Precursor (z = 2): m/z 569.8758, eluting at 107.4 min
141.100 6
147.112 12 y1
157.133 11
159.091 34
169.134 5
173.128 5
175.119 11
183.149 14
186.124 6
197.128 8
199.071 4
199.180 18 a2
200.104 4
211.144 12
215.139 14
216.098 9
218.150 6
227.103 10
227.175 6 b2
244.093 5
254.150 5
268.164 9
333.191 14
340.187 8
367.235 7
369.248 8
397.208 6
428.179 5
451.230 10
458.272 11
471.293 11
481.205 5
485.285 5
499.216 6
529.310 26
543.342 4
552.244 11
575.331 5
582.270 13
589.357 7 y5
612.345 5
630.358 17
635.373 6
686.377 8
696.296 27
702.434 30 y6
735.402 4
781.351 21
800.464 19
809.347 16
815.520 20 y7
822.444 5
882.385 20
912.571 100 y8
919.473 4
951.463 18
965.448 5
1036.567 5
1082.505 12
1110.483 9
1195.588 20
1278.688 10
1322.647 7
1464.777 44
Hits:
  LLPLIESIIK: 99%
Modifications: none | Molecular formula: C55H99N11O14 | Calculated monoisotopic mass: 1137.7373 Da | Cleavages seen: 5 of 9 | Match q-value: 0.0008 | Observed mass: 1137.737 Da

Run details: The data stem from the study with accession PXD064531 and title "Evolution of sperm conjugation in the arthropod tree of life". Sample details: organism: Cuerna striata; material: spermatostyles (pooled from several males); extract: SDS-PAGE gel slice, in-gel tryptic digest; fraction: gel slice 3. Enzyme: trypsin. For these measurements the instrument was Orbitrap Fusion Lumos.